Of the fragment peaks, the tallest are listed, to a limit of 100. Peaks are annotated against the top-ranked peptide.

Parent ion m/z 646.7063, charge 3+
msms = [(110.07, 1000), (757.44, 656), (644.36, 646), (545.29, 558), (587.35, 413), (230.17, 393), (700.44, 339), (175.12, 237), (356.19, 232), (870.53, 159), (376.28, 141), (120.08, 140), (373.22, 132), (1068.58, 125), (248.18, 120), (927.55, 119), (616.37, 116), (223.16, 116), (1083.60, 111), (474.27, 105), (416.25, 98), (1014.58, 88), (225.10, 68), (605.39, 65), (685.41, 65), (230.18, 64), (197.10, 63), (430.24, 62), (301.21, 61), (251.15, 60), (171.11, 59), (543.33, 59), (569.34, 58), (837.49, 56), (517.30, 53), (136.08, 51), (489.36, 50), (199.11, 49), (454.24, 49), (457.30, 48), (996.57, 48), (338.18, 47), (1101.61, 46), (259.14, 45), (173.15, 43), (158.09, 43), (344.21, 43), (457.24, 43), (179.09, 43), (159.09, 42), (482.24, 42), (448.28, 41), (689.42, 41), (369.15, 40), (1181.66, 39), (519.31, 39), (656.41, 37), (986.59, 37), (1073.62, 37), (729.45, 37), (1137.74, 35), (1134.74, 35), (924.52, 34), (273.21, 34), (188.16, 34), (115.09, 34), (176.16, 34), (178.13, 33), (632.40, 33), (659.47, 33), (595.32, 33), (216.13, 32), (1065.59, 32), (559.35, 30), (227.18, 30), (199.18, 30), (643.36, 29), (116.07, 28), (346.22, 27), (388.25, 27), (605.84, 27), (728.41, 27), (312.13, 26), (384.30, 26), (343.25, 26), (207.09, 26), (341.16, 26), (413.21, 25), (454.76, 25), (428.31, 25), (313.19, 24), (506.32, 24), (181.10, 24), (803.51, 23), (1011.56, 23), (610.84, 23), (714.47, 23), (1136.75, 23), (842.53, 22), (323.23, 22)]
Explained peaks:
* 175.12 = y1
* 373.22 = y3
* 474.27 = y4
* 587.35 = y5
* 700.44 = y6
* 837.49 = y7
* 924.52 = y8
* 1011.56 = y9
* 1068.58 = y10
* 1181.66 = y11
* 416.25 = b1
* 545.29 = b2
* 644.36 = b3
* 757.44 = b4
* 870.53 = b5
* 927.55 = b6
* 1014.58 = b7
* 1101.61 = b8
* 158.09 = y1-NH3
* 259.14 = y2-NH3
* 356.19 = y3-NH3
* 457.24 = y4-NH3
* 569.34 = y5-H2O
* 996.57 = b7-H2O
* 1083.60 = b8-H2O
* 610.84 = b9-H2O 2+
* 388.25 = a1
* 517.30 = a2
* 616.37 = a3
* 729.45 = a4
* 842.53 = a5
* 986.59 = a7
* 1073.62 = a8
* 171.11 = IG internal
* 181.10 = TP-H2O internal
* 197.10 = SH-CO internal
* 199.11 = TP internal
* 199.18 = LI-CO internal
* 207.09 = SH-H2O internal
* 223.16 = HI-CO internal
* 225.10 = SH internal
* 227.18 = LI internal
* 251.15 = HI internal
* 312.13 = SSH internal
* 338.18 = SHI internal
* 369.15 = GSSH internal
* 110.07 = imm. H
* 159.09 = imm. W
* 230.17 = whole tag
Sequence: (+229.16)-WEVLIGSSHILTPTR
Match confidence: 99%
Modifications: a TMT 6/10/11-plex tag on the N-terminus | Error: +1.7 ppm | Matched intensity: 76% | Species: Homo sapiens | Neutral mass: 1937.097 Da

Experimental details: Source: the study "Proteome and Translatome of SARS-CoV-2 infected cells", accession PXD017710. Sample species: Homo sapiens. Conditions of this sample: run type: fraction series; material: cells; fraction: 8. The proteins underwent trypsin digestion. Recorded with HCD fragmentation (instrument: Q Exactive HF).